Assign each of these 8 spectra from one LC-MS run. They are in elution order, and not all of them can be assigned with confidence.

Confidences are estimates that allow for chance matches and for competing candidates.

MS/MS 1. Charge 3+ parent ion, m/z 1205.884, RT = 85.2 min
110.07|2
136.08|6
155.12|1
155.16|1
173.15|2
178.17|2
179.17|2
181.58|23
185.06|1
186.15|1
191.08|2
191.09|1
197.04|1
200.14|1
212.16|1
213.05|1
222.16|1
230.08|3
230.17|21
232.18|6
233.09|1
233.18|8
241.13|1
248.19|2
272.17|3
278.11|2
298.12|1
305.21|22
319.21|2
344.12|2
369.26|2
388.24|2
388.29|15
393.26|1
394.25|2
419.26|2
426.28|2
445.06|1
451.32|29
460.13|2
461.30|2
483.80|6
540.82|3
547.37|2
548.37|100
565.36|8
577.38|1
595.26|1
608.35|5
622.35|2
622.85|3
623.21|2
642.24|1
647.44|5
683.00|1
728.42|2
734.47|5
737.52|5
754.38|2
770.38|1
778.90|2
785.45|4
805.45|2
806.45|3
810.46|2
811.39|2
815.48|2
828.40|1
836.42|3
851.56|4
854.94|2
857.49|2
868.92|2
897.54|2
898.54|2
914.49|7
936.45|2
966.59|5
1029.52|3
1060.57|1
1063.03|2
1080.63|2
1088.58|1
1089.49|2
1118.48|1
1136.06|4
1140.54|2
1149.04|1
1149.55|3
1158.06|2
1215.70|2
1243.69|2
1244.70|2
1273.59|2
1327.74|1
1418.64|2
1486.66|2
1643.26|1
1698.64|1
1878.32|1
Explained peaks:
548.37: y_2
451.32: y_1
305.21: intact tag
483.80: b_3^2
136.08: imm. Y
647.44: y_3
734.47: y_4
966.59: b_3
737.52: b_1
851.56: b_2
230.08: int(ND)
540.82: b_4^2
622.85: b_5^2+i
1215.70: a_5
622.35: b_5^2
1080.63: b_4
1244.70: b_5+i
898.54: y_5+i
1243.69: b_5
897.54: y_5
278.11: int(NY)
344.12: int(NDN)
460.13: int(DDND)
369.26: b_1^2
426.28: b_2^2
Peptide: (tmtpro)-K(tmtpro)NDNYM(ox)DDNMS(ph)IDDNDNYSVPK(tmtpro) (tentative, 45%); or (tmtpro)-K(tmtpro)NDNYMDDNM(ox)S(ph)IDDNDNYSVPK(tmtpro) (tentative, 40%); or something else (speculative, 15%)
Positional isomers that this scan does not fully resolve.

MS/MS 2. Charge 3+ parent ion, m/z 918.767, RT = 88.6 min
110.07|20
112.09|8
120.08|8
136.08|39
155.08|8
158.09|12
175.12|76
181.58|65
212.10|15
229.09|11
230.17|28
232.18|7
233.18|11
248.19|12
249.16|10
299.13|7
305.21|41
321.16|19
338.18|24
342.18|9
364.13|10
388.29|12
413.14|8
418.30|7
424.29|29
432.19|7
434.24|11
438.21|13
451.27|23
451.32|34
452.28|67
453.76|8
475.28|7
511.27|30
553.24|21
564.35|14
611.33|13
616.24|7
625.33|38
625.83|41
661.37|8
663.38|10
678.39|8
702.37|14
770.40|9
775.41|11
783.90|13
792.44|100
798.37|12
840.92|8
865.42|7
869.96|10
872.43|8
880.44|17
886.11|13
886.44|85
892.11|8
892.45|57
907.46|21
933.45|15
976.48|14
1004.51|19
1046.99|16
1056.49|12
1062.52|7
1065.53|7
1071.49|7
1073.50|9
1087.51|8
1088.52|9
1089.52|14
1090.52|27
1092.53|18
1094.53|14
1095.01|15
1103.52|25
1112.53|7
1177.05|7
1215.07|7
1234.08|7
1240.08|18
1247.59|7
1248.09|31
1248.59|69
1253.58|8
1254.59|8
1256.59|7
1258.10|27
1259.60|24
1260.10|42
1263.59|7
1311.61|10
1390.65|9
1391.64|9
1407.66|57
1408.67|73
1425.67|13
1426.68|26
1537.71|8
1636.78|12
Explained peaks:
792.44: y_6
175.12: y_1
1408.67: y_12-H3PO4+i
452.28: b_1
1407.66: y_12-H3PO4
625.83: b_8^2+i
305.21: intact tag
136.08: imm. Y
625.33: b_8^2
511.27: b_6^2
424.29: a_1
1090.52: y_9-H3PO4
1103.52: b_17-H3PO4^2
338.18: y_2
451.27: y_3
907.46: y_7
321.16: y_2-NH3
1004.51: b_6-NH3
1046.99: b_16-H3PO4^2
976.48: y_8-H3PO4
564.35: y_4
702.37: b_10^2
783.90: b_11^2
886.11: prec-H3PO4^3
158.09: y_1-NH3
434.24: y_3-NH3
775.41: y_6-NH3
663.38: b_3
342.18: int(NNI)
120.08: imm. F
840.92: b_12^2
661.37: y_5-NH3
453.76: b_5^2
1254.59: y_10-H3PO4+i
112.09: imm. R-NH3
678.39: y_5
1253.58: y_10-H3PO4
299.13: int(PNS)
432.19: int(PGYN)
Peptide: (tmtpro)-FPNSRDVEPGYNS(ph)DNNILYR (firm, 99%)
Calculated mass: 2753.2771 Da; Cleavages seen: 15 of 19; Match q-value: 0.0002

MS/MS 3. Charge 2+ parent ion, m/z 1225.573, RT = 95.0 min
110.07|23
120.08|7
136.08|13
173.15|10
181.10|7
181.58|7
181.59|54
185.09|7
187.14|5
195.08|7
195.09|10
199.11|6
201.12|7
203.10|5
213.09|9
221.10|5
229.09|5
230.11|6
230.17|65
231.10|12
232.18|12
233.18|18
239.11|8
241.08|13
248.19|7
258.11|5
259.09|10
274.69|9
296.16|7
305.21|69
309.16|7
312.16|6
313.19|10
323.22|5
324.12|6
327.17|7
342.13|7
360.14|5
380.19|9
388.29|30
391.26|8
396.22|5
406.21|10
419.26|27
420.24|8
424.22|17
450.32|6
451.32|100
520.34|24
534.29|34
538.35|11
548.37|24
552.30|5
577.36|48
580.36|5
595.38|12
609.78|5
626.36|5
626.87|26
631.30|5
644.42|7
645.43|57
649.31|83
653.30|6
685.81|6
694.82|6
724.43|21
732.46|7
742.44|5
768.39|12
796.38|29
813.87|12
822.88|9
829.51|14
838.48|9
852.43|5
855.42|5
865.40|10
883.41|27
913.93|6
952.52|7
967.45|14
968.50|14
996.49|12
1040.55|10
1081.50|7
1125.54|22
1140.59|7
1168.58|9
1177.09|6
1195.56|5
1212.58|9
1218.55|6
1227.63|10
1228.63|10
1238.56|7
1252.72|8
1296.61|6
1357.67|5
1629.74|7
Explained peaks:
451.32: y_1
649.31: b_3
305.21: intact tag
577.36: y_3-H3PO4
534.29: b_2
796.38: b_4
419.26: b_1
883.41: b_5
520.34: y_2-H3PO4
1125.54: b_7
724.43: y_4-H3PO4
968.50: a_6
967.45: y_15-H3PO4^2
996.49: b_6
768.39: a_4
1228.63: y_9-H3PO4+i
865.40: b_5-H2O
1227.63: y_9-H3PO4
1212.58: b_8
838.48: y_5-H3PO4
391.26: a_1
1140.59: y_8-H3PO4
120.08: imm. F
952.52: y_6-H3PO4
852.43: y_13-H3PO4^2
855.42: a_5
631.30: b_3-H2O
Peptide: (tmtpro)-NDDFSLESTSNNFGS(ph)K(tmtpro) (good, 90%)
Calculated mass: 2449.1296 Da; Cleavages seen: 9 of 15

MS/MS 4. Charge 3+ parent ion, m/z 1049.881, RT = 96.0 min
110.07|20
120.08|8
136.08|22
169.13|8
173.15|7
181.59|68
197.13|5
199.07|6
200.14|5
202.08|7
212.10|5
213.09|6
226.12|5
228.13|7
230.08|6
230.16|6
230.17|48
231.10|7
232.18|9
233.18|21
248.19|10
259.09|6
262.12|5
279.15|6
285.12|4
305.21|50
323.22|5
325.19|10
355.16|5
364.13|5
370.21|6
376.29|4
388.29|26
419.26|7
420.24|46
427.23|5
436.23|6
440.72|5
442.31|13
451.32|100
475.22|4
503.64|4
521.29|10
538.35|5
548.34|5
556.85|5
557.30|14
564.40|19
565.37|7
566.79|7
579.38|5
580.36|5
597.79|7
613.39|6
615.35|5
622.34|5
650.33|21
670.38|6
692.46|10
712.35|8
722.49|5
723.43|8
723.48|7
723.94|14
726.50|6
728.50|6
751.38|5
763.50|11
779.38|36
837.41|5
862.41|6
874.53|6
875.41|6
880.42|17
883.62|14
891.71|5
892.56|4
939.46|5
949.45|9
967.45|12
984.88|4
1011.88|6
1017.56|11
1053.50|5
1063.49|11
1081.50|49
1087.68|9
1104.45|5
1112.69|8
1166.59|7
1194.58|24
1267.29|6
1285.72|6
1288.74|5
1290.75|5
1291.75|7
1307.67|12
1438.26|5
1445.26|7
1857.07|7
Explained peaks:
451.32: y_1
305.21: intact tag
1081.50: b_7
420.24: b_1
779.38: b_4
1194.58: b_8
136.08: imm. Y
650.33: b_3
880.42: b_5
883.62: y_2
442.31: y_2^2
1307.67: b_9
967.45: b_6
1063.49: b_7-H2O
521.29: b_2
949.45: b_6-H2O
1112.69: y_4
723.43: y_7^2
1166.59: a_8
862.41: b_5-H2O
613.39: y_5^2
939.46: a_6
556.85: y_4^2
751.38: a_4
1053.50: a_7
548.34: y_4-NH3^2
622.34: a_3
Peptide: (tmtpro)-DTEETSNIILS(ph)DGYINDK(tmtpro)K(tmtpro) (firm, 98%)
Calculated mass: 3146.6206 Da; Cleavages seen: 14 of 18; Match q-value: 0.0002

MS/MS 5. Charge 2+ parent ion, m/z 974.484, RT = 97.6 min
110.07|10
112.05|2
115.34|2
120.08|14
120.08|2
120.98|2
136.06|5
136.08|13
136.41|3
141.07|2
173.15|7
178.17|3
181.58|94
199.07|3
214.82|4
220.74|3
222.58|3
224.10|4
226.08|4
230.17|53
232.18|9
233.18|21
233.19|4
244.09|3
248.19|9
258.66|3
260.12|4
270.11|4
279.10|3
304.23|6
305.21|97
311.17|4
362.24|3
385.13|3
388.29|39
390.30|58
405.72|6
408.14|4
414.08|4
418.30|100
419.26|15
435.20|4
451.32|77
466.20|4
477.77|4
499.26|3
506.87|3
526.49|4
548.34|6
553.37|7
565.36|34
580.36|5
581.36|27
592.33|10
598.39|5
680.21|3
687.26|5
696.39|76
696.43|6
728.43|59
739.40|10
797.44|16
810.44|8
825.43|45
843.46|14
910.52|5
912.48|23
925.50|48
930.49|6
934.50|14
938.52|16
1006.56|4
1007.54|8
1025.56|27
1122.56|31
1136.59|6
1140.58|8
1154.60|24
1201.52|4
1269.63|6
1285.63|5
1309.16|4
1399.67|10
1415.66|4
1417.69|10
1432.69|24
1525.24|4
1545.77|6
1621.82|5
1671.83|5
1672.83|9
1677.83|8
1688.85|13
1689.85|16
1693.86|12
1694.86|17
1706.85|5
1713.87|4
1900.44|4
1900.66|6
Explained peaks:
418.30: b_1
305.21: intact tag
451.32: y_1
696.39: b_3
728.43: y_3
390.30: a_1
925.50: prec-H3PO4^2
825.43: b_4
565.36: y_2
1122.56: b_7-H3PO4
1025.56: y_6-H3PO4
581.36: b_2
1432.69: y_9-H3PO4
1154.60: y_7-H3PO4
912.48: y_5-H3PO4
797.44: a_4
938.52: b_5
843.46: y_4
136.08: imm. Y
1399.67: b_9-H3PO4
1007.54: b_6-H3PO4
553.37: a_2
1269.63: y_8-H3PO4
548.34: y_2-NH3
1285.63: b_8-H3PO4
910.52: a_5
408.14: int(YDE)
279.10: int(YD)
Peptide: (tmtpro)-IYDELS(ph)DYNK(tmtpro) (firm, 99%)
Calculated mass: 1946.9524 Da; Cleavages seen: 9 of 9

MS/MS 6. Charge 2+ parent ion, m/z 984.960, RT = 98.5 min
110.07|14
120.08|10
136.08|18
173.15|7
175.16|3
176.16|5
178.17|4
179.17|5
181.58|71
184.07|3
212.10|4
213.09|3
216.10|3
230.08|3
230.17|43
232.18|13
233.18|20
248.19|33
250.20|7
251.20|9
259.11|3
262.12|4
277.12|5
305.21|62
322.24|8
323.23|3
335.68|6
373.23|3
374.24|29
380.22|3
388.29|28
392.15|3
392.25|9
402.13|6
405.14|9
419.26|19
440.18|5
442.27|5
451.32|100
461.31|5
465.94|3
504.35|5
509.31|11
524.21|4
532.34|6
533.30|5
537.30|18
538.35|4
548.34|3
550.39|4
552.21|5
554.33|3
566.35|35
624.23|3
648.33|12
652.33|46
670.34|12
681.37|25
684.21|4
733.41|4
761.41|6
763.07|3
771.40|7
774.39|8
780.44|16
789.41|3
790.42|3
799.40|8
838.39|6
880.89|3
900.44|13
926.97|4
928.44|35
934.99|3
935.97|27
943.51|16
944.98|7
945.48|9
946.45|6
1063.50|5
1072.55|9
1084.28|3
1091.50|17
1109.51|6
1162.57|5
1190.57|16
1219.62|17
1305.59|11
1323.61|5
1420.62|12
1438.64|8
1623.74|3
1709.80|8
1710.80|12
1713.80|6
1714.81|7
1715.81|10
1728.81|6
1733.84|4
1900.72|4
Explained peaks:
451.32: y_1
305.21: intact tag
652.33: b_3-H3PO4
566.35: y_2
928.44: b_5-H3PO4
935.97: prec-H3PO4^2
681.37: y_3
537.30: b_2-H3PO4
136.08: imm. Y
1219.62: y_7
1091.50: b_6-H3PO4
1190.57: b_7-H3PO4
943.51: y_5
780.44: y_4
1420.62: b_9-H3PO4
1305.59: b_8-H3PO4
120.08: imm. F
1072.55: y_6
799.40: b_4-H3PO4
440.18: int(FEY)
392.15: int(DFE)
548.34: y_2-H2O
Peptide: (tmtpro)-S(ph)YDFEYVDDK(tmtpro) (firm, 99%)
Calculated mass: 1967.9051 Da; Cleavages seen: 7 of 9

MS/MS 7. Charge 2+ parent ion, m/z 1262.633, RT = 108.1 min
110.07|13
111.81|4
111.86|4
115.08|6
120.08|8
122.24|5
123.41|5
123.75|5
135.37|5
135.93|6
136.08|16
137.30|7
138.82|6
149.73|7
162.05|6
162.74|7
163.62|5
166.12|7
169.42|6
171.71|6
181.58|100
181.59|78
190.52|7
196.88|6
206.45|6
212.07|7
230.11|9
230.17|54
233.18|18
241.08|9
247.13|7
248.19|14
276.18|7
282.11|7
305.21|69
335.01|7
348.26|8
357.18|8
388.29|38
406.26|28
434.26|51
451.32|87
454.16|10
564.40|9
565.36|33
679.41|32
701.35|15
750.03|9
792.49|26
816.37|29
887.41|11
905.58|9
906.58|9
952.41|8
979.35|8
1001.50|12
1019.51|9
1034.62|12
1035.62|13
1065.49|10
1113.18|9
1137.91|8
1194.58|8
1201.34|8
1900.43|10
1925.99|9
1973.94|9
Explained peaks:
451.32: y_1
305.21: intact tag
434.26: b_1
565.36: y_2
679.41: y_3
406.26: a_1
792.49: y_4
1035.62: y_6+i
1034.62: y_6
906.58: y_5+i
905.58: y_5
357.18: int(QVE)
Peptide: (tmtpro)-EM(ox)S(ph)DDAITQVELLNNK(tmtpro) (fair, 80%); or (tmtpro)-EM(ox)SDDAIT(ph)QVELLNNK(tmtpro) (speculative, 10%)
Positional isomers that this scan does not fully resolve.

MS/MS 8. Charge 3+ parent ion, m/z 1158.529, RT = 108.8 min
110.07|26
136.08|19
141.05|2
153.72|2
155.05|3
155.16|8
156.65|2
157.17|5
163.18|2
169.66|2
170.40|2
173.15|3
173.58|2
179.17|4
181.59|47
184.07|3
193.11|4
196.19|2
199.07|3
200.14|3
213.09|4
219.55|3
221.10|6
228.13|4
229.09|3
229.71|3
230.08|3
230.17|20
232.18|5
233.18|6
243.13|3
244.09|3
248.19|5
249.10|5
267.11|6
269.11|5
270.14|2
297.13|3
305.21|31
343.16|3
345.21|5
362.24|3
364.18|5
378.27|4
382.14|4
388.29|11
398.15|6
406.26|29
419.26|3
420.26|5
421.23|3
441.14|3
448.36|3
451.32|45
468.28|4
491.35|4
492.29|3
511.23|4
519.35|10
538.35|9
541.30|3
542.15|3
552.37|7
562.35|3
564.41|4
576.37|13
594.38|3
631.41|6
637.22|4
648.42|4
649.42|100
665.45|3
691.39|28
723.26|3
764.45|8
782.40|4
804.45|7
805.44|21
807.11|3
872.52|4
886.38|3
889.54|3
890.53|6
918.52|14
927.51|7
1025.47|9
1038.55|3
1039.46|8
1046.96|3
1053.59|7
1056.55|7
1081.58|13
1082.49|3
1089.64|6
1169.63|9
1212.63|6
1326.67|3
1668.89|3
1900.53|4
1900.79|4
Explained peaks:
649.42: y_3
451.32: y_1
305.21: intact tag
406.26: b_1
110.07: imm. H
136.08: imm. Y
576.37: b_3
519.35: b_2
1169.63: y_7
764.45: y_4
1056.55: y_6
927.51: y_5
804.45: b_5
552.37: y_2
631.41: y_3-H2O
398.15: int(EHM)
511.23: int(EHML)
382.14: int(DEH)
491.35: a_2
378.27: a_1
1038.55: y_6-H2O
Peptide: (tmtpro)-TLGNNLY(ph)MNNESGDEHMLEYDPTK(tmtpro) (tentative, 60%); or (tmtpro)-TLGNNLYMNNES(ph)GDEHMLEYDPTK(tmtpro) (speculative, 25%)
Positional isomers that this scan does not fully resolve.

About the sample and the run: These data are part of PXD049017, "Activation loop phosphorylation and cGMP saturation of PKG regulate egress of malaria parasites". The origin of the sample is Plasmodium falciparum 3D7. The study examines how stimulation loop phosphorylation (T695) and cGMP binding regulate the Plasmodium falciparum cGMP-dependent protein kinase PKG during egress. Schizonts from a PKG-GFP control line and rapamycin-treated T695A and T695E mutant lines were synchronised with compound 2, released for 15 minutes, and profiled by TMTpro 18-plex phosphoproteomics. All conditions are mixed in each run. For digestion, trypsin was used. Fragmentation: HCD; instrument: Orbitrap Eclipse.